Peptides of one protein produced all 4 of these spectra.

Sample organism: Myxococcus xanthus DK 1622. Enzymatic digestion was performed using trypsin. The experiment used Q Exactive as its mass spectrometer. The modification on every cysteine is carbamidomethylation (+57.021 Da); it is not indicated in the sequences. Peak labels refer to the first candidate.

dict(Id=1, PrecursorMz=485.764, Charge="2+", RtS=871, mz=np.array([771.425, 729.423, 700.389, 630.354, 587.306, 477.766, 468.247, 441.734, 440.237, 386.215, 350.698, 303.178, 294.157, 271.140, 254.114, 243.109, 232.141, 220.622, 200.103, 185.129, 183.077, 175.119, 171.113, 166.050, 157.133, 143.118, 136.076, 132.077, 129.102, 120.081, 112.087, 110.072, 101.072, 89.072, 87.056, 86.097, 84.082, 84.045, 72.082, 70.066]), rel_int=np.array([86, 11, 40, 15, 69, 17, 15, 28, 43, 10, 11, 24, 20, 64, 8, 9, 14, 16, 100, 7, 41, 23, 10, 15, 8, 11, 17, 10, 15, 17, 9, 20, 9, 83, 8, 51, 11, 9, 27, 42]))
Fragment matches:
- 175.119: y1 +R
- 232.141: y2 +G
- 303.178: y3 +A
- 440.237: y4 +H
- 220.622: y4²⁺
- 587.306: y5 +F
- 294.157: y5²⁺
- 700.389: y6 +L
- 350.698: y6²⁺
- 771.425: y7 +A
- 386.215: y7²⁺
- 200.103: b2 +AQ
- 271.140: b3 +A
- 441.734: y8-NH3²⁺
- 183.077: b2-NH3
- 254.114: b3-NH3
- 157.133: internal AL-CO
- 185.129: internal AL
- 84.045: immonium Q-NH3
- 86.097: immonium L/I
- 101.072: immonium Q
- 110.072: immonium H
- 112.087: immonium R-NH3
- 120.081: immonium F
Matches:
  AQALFHAGR, secure

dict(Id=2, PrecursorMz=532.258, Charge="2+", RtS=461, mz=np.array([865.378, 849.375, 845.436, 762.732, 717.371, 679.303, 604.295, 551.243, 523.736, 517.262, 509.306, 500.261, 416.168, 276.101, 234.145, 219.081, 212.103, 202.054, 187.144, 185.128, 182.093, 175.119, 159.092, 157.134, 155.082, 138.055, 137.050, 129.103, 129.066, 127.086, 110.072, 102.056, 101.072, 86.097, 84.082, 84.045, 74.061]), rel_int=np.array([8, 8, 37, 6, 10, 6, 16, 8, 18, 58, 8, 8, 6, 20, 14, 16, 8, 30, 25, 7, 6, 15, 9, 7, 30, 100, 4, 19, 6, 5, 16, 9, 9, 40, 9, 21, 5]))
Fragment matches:
- 234.145: y2 +SK
- 517.262: y5 +PGE
- 604.295: y6 +S
- 717.371: y7 +L
- 845.436: y9 +GA
- 219.081: b2 +AM(+15.99)
- 276.101: b3 +G
- 129.103: y1-H2O
- 155.082: b2-CH4SO
- 212.103: b3-CH4SO
- 500.261: parent-CH4SO²⁺
- 84.045: immonium E-H2O
- 84.082: immonium K-NH3
- 86.097: immonium L/I
- 102.056: immonium E
Matches:
  AM(+15.99)GALSPGESK, secure

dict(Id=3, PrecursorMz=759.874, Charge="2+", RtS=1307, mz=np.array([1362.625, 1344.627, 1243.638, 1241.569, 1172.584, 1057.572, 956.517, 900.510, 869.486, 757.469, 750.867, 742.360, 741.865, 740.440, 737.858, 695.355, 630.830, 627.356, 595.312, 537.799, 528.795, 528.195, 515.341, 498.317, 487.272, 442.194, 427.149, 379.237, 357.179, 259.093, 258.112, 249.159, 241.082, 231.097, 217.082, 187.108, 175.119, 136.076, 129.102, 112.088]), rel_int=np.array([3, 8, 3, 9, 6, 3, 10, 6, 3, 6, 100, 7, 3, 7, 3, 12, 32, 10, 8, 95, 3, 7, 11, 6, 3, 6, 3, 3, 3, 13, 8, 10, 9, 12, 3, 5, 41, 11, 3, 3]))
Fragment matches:
- 175.119: y1 +R
- 515.341: y4 +AIR
- 757.469: y6 +LE
- 379.237: y6²⁺
- 487.272: y8²⁺ +SE
- 537.799: y9²⁺ +T
- 595.312: y10²⁺ +D
- 630.830: y11²⁺ +A
- 695.355: y12²⁺ +E
- 259.093: b2 +EE
- 1344.627: b12
- 498.317: y4-NH3
- 627.356: y5-NH3
- 740.440: y6-NH3
- 869.486: y7-NH3
- 956.517: y8-NH3
- 1057.572: y9-NH3
- 528.795: y9-H2O²⁺
- 1172.584: y10-NH3
- 1243.638: y11-NH3
- 241.082: b2-H2O
- 427.149: b4-H2O
- 528.195: b5-H2O
- 231.097: a2
- 750.867: parent-H2O²⁺
- 217.082: internal DT
- 112.088: immonium R-NH3
Matches:
  EEADTSELEAIRR, secure

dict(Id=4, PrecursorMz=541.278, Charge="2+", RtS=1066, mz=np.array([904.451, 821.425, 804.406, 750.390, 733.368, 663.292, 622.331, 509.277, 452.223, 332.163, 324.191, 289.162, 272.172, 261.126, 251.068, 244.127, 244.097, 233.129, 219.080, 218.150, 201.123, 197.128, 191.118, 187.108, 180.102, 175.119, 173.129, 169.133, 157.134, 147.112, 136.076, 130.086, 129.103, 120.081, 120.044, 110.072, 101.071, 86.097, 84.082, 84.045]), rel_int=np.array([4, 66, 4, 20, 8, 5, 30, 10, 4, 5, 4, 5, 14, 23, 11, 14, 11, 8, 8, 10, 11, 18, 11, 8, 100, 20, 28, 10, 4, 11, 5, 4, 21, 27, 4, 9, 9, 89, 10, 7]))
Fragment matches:
- 175.119: y1 +R
- 289.162: y2 +N
- 452.223: y3 +Y
- 622.331: y5 +GL
- 750.390: y6 +Q
- 821.425: y7 +A
- 261.126: b2 +LM(+15.99)
- 332.163: b3 +A
- 733.368: y6-NH3
- 804.406: y7-NH3
- 197.128: b2-CH4SO
- 233.129: a2
- 509.277: parent-CH4SO²⁺
- 219.080: internal M(+15.99)A
- 84.045: immonium Q-NH3
- 86.097: immonium L/I
- 101.071: immonium Q
- 136.076: immonium Y
Matches:
  LM(+15.99)AQGLYNR, secure

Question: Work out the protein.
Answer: Outer membrane efflux protein (MXAN_4176, Q1D4S2).

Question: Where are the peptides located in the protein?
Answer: EEADTSELEAIRR (140-152), AQALFHAGR (180-188), LMAQGLYNR (291-299), AMGALSPGESK (438-448).

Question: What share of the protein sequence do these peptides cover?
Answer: They cover 9% of the protein, 42 of its 448 residues.